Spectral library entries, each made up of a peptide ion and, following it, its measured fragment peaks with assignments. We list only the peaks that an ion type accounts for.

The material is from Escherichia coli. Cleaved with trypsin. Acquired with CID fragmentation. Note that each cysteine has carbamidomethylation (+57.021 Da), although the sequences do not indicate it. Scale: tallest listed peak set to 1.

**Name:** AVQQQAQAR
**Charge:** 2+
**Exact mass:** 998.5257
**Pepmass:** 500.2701
|| peak_mz || Abund || annotation ||
|| 374.215 || 0.45 || y3 ||
|| 427.222 || 0.17 || b4 ||
|| 445.249 || 0.86 || y4 ||
|| 538.252 || 0.09 || b5-17 ||
|| 555.284 || 0.46 || b5 ||
|| 556.266 || 0.14 || y5-17 ||
|| 573.316 || 0.51 || y5 ||
|| 626.328 || 0.34 || b6 ||
|| 684.323 || 0.07 || y6-17 ||
|| 701.389 || 1.00 || y6 ||
|| 754.381 || 0.36 || b7 ||
|| 808.387 || 0.05 || b8-17 ||
|| 812.400 || 0.06 || y7-17 ||
|| 825.432 || 0.22 || b8 ||
END
Reliability: very strong, 99%